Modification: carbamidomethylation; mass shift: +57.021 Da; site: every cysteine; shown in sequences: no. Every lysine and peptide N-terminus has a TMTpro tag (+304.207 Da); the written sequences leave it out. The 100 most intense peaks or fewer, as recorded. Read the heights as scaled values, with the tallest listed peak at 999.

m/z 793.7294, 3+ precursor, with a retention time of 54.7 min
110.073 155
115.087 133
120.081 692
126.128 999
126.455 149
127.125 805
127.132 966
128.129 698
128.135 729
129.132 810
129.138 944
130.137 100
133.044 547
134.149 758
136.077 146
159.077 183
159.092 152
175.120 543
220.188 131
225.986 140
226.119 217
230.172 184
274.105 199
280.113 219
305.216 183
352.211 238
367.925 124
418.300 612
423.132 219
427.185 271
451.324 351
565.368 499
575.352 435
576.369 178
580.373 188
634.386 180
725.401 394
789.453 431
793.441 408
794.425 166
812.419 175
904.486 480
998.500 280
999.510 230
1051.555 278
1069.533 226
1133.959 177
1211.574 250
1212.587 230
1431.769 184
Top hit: LFCSADAVCFDVDSTVIR [99%]
PTMs: only the fixed ones
Elemental formula: C97[13C]7H164N24[15N]2O33S2
Theoretical neutral mass: 2378.1571 Da
Precursor mass error: +3.9 ppm
Explained intensity: 76%
Cleavages seen: 11 of 17
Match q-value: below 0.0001
Protein match: Phosphoserine phosphatase (Psph, Q99LS3)
Observed mass: 2378.166 Da
Interpreted peaks: 120.081 imm. F; 126.128 reporter ion; 127.125 reporter ion; 127.132 reporter ion; 128.129 reporter ion; 128.135 reporter ion; 129.132 reporter ion; 129.138 reporter ion; 130.137 reporter ion; 133.044 imm. C(cam); 134.149 reporter ion; 159.077 int. SA; 175.120 y1; 274.105 int. SAD; 305.216 tag ion; 418.300 b1; 423.132 int. CFD; 565.368 b2; 575.352 y5; 725.401 b3; 789.453 y7; 904.486 y8; 998.500 b6; 999.510 b6 isotope; 1051.555 y9; 1069.533 b7; 1211.574 y10; 1212.587 y10 isotope

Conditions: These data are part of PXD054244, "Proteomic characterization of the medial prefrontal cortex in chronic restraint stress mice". Material from Mus musculus was analysed. Experimental condition: material: medial prefrontal cortex. Digestion was done with trypsin. The experiment used Orbitrap Fusion Lumos as its mass spectrometer.